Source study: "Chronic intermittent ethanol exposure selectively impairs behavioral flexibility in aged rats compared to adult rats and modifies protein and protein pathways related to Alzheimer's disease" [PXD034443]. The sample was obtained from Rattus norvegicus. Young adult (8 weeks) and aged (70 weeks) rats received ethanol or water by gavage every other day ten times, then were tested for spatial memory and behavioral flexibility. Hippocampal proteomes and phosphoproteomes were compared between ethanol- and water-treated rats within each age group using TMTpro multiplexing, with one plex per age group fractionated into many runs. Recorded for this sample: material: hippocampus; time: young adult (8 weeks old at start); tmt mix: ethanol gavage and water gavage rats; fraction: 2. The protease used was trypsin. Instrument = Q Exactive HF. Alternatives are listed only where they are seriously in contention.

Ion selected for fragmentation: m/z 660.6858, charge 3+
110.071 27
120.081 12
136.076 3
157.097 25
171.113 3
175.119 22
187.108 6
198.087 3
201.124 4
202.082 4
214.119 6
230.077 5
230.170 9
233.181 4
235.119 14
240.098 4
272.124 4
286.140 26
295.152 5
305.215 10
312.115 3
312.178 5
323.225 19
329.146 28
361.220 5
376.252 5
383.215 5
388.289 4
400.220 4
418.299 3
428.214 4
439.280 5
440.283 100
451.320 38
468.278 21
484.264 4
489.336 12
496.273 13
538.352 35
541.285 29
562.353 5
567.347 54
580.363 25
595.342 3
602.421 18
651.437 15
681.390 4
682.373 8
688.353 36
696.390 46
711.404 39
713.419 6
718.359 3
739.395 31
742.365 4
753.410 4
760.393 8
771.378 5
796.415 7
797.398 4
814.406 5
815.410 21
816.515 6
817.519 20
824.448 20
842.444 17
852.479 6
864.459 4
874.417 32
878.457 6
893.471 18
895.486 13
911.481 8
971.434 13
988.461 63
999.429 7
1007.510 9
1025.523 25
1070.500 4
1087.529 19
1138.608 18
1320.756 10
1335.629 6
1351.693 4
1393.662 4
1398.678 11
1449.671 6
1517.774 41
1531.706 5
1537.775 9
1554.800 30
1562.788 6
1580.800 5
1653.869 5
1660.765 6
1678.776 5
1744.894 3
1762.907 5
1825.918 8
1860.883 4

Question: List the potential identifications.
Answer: [+304.2071]-YVEQSNLMMEK[+304.2071]
ID confidence: 99%

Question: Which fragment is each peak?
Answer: 451.320 = y_1, 580.363 = y_2, 711.404 = y_3, 842.444 = y_4, 468.278 = b_1, 567.347 = b_2, 696.390 = b_3, 824.448 = b_4, 911.481 = b_5, 1025.523 = b_6, 1138.608 = b_7, 562.353 = y_2-H2O, 893.471 = b_5-H2O, 1007.510 = b_6-H2O, 440.283 = a_1, 136.076 = Y immonium, 305.215 = whole tag